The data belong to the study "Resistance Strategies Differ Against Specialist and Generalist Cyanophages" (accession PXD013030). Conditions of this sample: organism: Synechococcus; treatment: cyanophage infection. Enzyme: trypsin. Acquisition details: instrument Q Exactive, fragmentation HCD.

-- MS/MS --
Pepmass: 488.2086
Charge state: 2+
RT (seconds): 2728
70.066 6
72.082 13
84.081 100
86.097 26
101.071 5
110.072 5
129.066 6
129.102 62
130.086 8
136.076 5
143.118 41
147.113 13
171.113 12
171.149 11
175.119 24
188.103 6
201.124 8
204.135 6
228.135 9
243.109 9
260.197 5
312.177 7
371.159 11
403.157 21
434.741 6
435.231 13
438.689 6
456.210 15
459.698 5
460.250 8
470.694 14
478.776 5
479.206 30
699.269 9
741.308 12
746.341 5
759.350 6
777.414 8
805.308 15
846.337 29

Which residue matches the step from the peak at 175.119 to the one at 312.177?
The difference is 137.058, which corresponds to histidine (H), residue mass 137.059.

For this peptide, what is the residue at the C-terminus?
Arginine, written R.

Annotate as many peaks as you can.
86.097	imm L/I
110.072	imm H
143.118	a2
171.113	b2
175.119	y1
228.135	b3
312.177	y2
371.159	y6-CH4SO²⁺
403.157	y6²⁺
456.210	prec-CH4SO²⁺
459.698	y7²⁺
479.206	prec-H2O²⁺
741.308	y6-CH4SO
805.308	y6

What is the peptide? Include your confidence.
GLGC[Carbamidomethyl]M[Oxidation]EHR
Reliability: 90%

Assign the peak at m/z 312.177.
The peak at m/z 312.177 comes from y2, that is, the last 2 residues (HR), charge 1+.

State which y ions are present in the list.
y1, y2, y6 and y7.